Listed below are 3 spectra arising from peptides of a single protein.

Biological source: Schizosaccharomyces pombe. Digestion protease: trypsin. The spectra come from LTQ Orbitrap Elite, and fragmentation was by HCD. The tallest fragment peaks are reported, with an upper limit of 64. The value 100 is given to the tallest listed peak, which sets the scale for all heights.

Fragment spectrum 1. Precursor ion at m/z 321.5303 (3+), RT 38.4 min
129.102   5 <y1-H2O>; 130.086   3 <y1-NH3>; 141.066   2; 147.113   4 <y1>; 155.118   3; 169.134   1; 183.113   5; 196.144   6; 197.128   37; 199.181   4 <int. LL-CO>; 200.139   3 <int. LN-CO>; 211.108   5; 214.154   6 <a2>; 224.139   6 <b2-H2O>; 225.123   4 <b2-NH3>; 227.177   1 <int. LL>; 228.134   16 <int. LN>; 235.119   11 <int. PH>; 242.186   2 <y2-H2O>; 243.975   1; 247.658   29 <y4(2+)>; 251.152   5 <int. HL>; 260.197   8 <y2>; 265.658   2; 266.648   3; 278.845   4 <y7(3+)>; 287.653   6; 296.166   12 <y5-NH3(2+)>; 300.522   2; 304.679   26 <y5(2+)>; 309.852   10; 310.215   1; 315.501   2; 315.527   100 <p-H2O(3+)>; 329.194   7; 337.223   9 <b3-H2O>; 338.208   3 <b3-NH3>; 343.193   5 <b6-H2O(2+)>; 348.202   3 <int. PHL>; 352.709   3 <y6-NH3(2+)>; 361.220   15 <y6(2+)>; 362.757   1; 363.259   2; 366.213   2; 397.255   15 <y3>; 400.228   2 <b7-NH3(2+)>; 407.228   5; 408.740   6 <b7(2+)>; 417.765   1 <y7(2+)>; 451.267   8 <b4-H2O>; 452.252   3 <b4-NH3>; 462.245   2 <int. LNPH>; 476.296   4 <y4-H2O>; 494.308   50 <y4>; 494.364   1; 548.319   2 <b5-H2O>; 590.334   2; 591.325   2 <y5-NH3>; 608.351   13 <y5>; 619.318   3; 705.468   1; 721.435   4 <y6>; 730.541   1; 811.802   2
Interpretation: QLLNPHLK
Posterior probability: 0.99

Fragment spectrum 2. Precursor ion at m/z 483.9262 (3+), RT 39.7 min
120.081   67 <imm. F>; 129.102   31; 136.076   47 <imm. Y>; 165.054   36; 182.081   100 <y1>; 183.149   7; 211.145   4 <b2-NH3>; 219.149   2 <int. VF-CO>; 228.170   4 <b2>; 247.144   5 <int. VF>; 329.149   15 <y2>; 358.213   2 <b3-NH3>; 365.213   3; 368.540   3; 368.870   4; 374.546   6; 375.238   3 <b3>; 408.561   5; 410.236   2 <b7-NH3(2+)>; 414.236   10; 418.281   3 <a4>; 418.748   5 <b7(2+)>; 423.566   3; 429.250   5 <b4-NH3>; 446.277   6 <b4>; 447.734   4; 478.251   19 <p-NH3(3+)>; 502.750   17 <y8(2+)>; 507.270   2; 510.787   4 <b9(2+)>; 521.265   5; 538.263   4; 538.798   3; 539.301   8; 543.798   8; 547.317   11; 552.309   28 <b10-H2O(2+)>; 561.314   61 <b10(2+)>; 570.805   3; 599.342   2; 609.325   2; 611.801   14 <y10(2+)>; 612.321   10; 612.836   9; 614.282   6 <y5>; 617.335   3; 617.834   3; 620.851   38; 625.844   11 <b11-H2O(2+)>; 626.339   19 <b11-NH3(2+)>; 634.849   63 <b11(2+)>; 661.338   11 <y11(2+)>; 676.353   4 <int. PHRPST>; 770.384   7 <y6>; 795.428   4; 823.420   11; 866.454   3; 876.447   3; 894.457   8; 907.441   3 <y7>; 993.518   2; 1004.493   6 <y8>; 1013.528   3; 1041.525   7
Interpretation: KVFAPHRPSTFY
Posterior probability: 0.99

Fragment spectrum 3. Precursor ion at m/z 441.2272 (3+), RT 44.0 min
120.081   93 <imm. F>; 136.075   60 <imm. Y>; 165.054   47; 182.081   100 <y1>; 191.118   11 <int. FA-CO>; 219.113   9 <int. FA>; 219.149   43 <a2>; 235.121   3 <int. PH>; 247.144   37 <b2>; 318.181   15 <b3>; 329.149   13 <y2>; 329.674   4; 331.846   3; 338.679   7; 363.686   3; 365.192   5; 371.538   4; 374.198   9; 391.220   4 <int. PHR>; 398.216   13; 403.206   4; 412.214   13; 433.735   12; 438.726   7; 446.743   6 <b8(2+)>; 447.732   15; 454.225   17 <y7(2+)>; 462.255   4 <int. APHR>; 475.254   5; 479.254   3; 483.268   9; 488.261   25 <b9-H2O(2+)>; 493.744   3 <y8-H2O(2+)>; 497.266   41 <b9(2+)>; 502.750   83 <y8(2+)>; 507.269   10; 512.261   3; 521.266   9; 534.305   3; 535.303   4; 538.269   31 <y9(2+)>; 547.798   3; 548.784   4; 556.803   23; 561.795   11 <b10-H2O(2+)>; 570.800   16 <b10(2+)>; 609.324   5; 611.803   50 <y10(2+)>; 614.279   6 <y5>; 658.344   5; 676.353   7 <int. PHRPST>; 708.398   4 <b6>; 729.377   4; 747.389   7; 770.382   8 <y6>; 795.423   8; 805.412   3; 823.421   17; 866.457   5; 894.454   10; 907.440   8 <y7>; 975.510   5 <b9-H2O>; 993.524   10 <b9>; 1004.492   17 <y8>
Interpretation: VFAPHRPSTFY
Posterior probability: 0.99

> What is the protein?
Large ribosomal subunit protein eL20A (rpl2001, P0CT68).

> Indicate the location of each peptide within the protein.
QLLNPHLK (141-148), KVFAPHRPSTFY (165-176), VFAPHRPSTFY (166-176).

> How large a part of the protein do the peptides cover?
The protein has 176 residues and they cover 20 of them (11%).